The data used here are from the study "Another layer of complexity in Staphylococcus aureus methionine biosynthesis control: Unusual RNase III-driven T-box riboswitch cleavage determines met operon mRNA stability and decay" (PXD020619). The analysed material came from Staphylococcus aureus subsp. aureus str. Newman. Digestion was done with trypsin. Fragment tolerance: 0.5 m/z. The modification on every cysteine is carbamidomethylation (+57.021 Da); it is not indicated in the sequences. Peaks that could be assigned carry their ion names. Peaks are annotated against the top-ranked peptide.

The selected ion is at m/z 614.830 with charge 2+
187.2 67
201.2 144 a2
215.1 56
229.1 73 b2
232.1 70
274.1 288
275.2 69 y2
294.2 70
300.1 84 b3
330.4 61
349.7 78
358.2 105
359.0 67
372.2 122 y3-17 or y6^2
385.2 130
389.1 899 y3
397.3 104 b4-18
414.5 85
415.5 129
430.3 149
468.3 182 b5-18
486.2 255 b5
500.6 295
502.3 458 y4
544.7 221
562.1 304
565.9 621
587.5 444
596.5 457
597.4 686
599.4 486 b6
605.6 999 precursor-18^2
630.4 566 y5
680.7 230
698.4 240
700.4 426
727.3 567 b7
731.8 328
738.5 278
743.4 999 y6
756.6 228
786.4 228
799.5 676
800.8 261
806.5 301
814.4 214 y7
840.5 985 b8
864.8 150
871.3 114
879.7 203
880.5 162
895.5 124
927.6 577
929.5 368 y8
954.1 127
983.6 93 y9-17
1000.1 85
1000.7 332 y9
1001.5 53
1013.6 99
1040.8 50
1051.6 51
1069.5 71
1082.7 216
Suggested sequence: DIADALQINQK (near certain, 99%)
Formula: C52H89N15O19
Matched intensity: 45%
Backbone bonds with an ion: 8 of 10
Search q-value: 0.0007
Taxon: Staphylococcus aureus
Observed mass: 1227.645 Da